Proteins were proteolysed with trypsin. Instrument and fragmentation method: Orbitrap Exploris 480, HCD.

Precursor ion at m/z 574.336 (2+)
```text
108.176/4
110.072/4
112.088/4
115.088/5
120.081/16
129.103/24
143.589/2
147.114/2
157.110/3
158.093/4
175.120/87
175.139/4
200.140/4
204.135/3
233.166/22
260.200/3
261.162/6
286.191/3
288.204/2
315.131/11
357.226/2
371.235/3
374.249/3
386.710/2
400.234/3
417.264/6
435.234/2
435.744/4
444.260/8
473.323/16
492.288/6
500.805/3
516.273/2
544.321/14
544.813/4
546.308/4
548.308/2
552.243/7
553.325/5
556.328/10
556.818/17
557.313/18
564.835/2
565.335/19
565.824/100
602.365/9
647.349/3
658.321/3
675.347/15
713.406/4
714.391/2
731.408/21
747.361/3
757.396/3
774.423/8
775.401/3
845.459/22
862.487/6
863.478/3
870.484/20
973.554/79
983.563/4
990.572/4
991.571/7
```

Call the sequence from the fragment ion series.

The precursor at m/z 574.336, charge 2+, has a neutral mass of 1146.657 Da.

y series, C-terminal residue first, counted from water plus a proton (19.018):
y1 175.120: +156.102 = R
y? 473.323: +298.203 = a gap of unknown composition
y? 602.365: +129.042 = E
y? 731.408: +129.043 = E
Mass difference, last y ion to MH+: 416.26 = a gap of unknown composition

Here is the b series, read from the N-terminus and starting from a proton (1.007):
b2 261.162: +260.155 = a gap consistent with F + L/I
b3 417.264: +156.102 = R
b4 546.308: +129.044 = E
b5 675.347: +129.039 = E
b6 774.423: +99.076 = V
b7 845.459: +71.036 = A
b8 973.554: +128.095 = K
Subtract the last b ion from the whole peptide (MH+, less water): 156.10 = R

Together the steps give {260.155}REEVAKR, with each open stretch written as its mass.

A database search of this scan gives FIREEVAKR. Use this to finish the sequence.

260.155: FI, 260.152 by calculation
Total: 1146.651 Da calculated, 1146.657 Da from the precursor.

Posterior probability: 99%
Identified fragments: imm. R-NH3 at 112.088 | imm. F at 120.081 | y1-H2O+ at 157.110 | y1-NH3+ at 158.093 | y1+ at 175.120 | internal AK at 200.140 | a2+ at 233.166 | b2+ at 261.162 | y2-NH3+ at 286.191 | y3-NH3+ at 357.226 | b3-NH3+ at 400.234 | b3+ at 417.264 | y7-NH3++ at 435.744 | y7++ at 444.260 | y4+ at 473.323 | y8-NH3++ at 492.288 | y8++ at 500.805 | b4+ at 546.308 | p-H2O++ at 565.335 | p-NH3++ at 565.824 | y5+ at 602.365 | b5-NH3+ at 658.321 | b5+ at 675.347 | y6-H2O+ at 713.406 | y6+ at 731.408 | b6-NH3+ at 757.396 | b6+ at 774.423 | b7+ at 845.459 | y7-NH3+ at 870.484 | b8+ at 973.554 | y8-NH3+ at 983.563